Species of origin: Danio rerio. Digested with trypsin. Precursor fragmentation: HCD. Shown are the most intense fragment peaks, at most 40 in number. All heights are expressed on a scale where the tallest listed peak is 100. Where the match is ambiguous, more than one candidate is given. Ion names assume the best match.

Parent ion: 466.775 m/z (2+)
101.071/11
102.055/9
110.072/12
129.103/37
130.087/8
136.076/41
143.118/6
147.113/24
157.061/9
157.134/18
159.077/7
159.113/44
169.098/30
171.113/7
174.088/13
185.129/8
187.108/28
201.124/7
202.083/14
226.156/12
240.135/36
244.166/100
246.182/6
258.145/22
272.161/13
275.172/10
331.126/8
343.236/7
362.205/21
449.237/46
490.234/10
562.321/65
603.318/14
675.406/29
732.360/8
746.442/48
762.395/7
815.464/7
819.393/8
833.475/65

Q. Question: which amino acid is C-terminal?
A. Lysine (K)

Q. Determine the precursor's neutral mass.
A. The calculation (m/z − 1.00728) × 2 returns 931.535 Da.

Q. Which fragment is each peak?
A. 147.113: y(1) +K, 275.172: y(2) +Q, 362.205: y(3) +S, 449.237: y(4) +S, 562.321: y(5) +L, 675.406: y(6) +I, 746.442: y(7) +A, 833.475: y(8) +S, 187.108: b(2) +VS, 258.145: b(3) +A, 129.103: y(1)-18, 130.087: y(1)-17, 815.464: y(8)-18, 169.098: b(2)-18, 240.135: b(3)-18, 159.113: a(2), 157.134: int AI-28, 159.077: int SA, 185.129: int AI, 201.124: int LS, 272.161: int SAI, 101.071: Imm-Q

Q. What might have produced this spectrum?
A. VSAILSSQK
How sure: very strong
Also possible: -

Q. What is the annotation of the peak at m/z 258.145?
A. The annotation at m/z 258.145 is b(3), which stands for the first 3 residues (VSA), charge 1+.

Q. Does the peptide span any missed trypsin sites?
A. None.